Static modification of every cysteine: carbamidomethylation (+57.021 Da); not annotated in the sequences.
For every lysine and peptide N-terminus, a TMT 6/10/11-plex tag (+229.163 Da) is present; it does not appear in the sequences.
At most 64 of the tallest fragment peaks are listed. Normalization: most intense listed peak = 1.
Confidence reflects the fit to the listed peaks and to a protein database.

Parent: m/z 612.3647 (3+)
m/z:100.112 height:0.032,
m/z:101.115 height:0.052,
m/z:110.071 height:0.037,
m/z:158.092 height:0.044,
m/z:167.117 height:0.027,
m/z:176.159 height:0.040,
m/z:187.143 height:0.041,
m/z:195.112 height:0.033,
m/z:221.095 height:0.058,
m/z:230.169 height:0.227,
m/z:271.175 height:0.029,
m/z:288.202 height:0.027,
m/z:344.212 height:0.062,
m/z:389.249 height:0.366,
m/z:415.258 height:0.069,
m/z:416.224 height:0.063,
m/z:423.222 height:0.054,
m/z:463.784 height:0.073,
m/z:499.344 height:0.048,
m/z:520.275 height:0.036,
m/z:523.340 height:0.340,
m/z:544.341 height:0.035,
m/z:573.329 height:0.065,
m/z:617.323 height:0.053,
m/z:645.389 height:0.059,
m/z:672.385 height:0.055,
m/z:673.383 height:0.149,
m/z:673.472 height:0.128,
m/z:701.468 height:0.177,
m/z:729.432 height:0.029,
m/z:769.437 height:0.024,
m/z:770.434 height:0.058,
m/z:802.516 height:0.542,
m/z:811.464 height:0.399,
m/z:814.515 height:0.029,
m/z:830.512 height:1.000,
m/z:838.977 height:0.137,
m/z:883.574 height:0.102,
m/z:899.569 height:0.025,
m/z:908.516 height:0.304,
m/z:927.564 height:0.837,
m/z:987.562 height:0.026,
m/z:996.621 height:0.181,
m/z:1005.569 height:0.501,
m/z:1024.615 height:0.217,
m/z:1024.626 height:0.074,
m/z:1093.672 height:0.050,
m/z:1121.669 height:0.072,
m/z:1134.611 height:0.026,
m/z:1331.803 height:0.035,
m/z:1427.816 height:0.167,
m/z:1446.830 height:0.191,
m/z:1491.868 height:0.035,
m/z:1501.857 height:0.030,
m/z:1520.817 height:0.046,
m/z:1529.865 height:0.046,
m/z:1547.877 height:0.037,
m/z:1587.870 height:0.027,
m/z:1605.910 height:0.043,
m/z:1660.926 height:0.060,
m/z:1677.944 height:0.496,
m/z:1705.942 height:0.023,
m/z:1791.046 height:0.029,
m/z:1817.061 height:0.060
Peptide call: NKEPPPPIDTIR
P(correct): 99%
Other contenders: none
Formula: C77[13C]8H141N19[15N]2O23; Monoisotopic mass: 1834.0718 Da; Mass error: +0.2 ppm; Intensity explained: 69%; Bonds covered: 9 of 11; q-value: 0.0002; Protein match: IBB domain-containing protein (NEMVEDRAFT_v1g194278, A7SWI7); Location: 223-234; Taxon: Nematostella vectensis; Order not fixed by the main ion series: P7-I8, I11-R12
Peaks accounted for: 288.20 = y2; 389.25 = y3; 811.46 = y7; 908.52 = y8; 1005.57 = y9; 1134.61 = y10; 1491.87 = y11; 344.21 = b1; 701.47 = b2; 830.51 = b3; 927.56 = b4; 1024.62 = b5; 1121.67 = b6; 1331.80 = b8; 1446.83 = b9; 1547.88 = b10; 158.09 = y1-17; 271.18 = y2-17; 987.56 = y9-18; 1529.87 = b10-18; 673.47 = a2; 802.52 = a3; 899.57 = a4; 996.62 = a5; 1093.67 = a6; 167.12 = int PP-28; 195.11 = int PP; 423.22 = int PPID; 520.28 = int PPPID; 617.32 = int PPPPID; 230.17 = cleaved tag

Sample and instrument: Organism of origin: Nematostella vectensis. Recorded for this sample: material: decellularized mesoglea (extracellular matrix). Protease used: trypsin. The mass spectrometer used for acquisition was Q Exactive.